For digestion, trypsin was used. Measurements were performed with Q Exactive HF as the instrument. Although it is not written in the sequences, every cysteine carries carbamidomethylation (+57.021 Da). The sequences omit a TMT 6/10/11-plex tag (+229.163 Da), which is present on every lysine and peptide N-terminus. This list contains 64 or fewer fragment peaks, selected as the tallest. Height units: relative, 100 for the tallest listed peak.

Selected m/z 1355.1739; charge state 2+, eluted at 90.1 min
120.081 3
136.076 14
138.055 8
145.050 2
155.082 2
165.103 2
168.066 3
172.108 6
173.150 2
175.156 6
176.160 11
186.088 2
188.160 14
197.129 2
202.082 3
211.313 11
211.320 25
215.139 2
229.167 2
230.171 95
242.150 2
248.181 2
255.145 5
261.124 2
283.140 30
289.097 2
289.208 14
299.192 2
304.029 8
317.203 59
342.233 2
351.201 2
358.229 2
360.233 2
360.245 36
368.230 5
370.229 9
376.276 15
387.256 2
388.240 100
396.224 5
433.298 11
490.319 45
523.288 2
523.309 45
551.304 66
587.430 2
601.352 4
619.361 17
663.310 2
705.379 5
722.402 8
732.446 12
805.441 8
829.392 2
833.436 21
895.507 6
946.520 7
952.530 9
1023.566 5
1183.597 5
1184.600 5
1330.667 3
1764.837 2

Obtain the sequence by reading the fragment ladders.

The precursor at m/z 1355.1739 with charge 2+ has a neutral mass of 2708.333 Da.

The y-ion series, read from the C-terminus, with a start of 19.018 (water plus a proton):
y1 376.276: +357.258 = K(+229.16)
y2 433.298: +57.022 = G
y3 490.319: +57.021 = G
y4 619.361: +129.042 = E
y5 732.446: +113.085 = L/I
y6 895.507: +163.061 = Y
y7 952.530: +57.023 = G
y8 1023.566: +71.036 = A
y9 1183.597: +160.031 = C(+57.02)
y10 1330.667: +147.070 = F
Going from the last y ion to the whole peptide (MH+): 1378.67 = a stretch that the mass alone does not identify

b-ion ladder, read starting at the N-terminus, from a single proton (1.007):
b1 317.203: +316.196 = S with the terminal +229.16
b2 388.240: +71.037 = A
b3 551.304: +163.064 = Y
b5 705.379: +154.075 = maybe G + P; order not shown
b6 833.436: +128.057 = Q
b7 946.520: +113.084 = L/I

b 946.520 plus y 1330.667 differs from the neutral mass plus two protons by 433.16 = a stretch that the mass alone does not identify

Result: SAY<154.075>QL<433.16>FCAGYLEGGK, incomplete where a mass is shown. I and L are not distinguished.

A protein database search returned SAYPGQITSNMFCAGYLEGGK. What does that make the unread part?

Gap 154.075 -> PG (154.074)
Gap 433.16 -> TSNM (433.163)
The peptide's calculated mass is 2708.334 Da.

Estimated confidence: confident, 99%
Peak assignments: imm F 120.081; imm Y 136.076; int PG 155.082; int GQ 186.088; int IT-18 197.129; int SN 202.082; int IT 215.139; cleaved tag 230.171; int QI 242.150; int YP 261.124; int PGQ 283.140; int CAG 289.097; a1 289.208; b1 317.203; a2 360.245; b2-18 370.229; y1 376.276; b2 388.240; int PGQI 396.224; y2 433.298; y3 490.319; a3 523.309; b3 551.304; y4-18 601.352; y4 619.361; b5 705.379; y5 732.446; a6 805.441; b6 833.436; y6 895.507; b7 946.520; y7 952.530; y8 1023.566; y9 1183.597; y9+i 1184.600; y10 1330.667